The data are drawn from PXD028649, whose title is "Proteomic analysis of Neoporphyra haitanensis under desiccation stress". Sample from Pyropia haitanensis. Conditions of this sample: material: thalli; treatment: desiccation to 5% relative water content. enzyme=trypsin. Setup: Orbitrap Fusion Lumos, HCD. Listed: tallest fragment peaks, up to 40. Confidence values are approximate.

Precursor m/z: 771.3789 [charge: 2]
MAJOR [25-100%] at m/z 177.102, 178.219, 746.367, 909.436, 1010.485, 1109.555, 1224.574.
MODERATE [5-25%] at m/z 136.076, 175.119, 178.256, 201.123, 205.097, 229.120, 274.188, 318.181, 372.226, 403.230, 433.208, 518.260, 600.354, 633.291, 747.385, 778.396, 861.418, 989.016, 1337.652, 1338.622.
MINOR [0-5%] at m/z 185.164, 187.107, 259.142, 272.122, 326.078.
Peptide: GFLDVTYLDDEVR
Reliability: 0.99
Elemental formula: C69H104N16O24 | Calculated monoisotopic mass: 1540.7409 Da | Mass error: +1.5 ppm | Explained intensity: 81% | Bond coverage: 11 of 12 | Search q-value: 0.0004
Annotated peaks:
y8+	1010.485
y7+	909.436
y10+	1224.574
a2+	177.102
y6+	746.367
y9+	1109.555
b2+	205.097
y4+	518.260
y5+	633.291
y1+	175.119
y11+	1337.652
b4+	433.208
y2+	274.188
internal LD	229.120
y3+	403.230
internal VT	201.123
b3+	318.181
imm. Y	136.076